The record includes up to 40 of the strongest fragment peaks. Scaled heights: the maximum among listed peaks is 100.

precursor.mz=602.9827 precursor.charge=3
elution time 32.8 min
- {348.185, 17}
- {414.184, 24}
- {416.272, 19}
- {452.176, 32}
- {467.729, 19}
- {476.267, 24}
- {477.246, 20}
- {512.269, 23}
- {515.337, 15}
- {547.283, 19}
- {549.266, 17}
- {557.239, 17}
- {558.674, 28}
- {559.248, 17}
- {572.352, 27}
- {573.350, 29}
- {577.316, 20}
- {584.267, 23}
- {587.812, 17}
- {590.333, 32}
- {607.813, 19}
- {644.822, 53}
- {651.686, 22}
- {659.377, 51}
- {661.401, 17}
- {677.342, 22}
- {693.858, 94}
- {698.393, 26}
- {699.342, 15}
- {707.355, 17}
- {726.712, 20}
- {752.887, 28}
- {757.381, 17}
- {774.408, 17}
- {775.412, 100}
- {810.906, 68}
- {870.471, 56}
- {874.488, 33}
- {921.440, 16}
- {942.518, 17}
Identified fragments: y4 = 515.337, y5 +G = 572.352, y6 +S = 659.377, y7 +D = 774.408, b6 = 677.342, y7-NH3 = 757.381, y11-NH3++ = 607.813
Proposed sequence: LYEAVTEQVDSGVLQR (0.90)
PTMs: none | Elemental formula: C78H127N21O28 | Theoretical neutral mass: 1805.9159 Da | Precursor error: +5.7 ppm | Share of listed intensity explained: 15% | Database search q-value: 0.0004 | Species: Chlamydomonas reinhardtii | Neutral mass: 1805.926 Da | Order not fixed by the main ion series: L1-T6, E7-V9, V13-R16

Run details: The sample was taken from Chlamydomonas reinhardtii. Sample conditions: material: purified mitochondria; extract: immunoprecipitation eluate. Protein digestion was performed with trypsin. MS instrument: Q Exactive.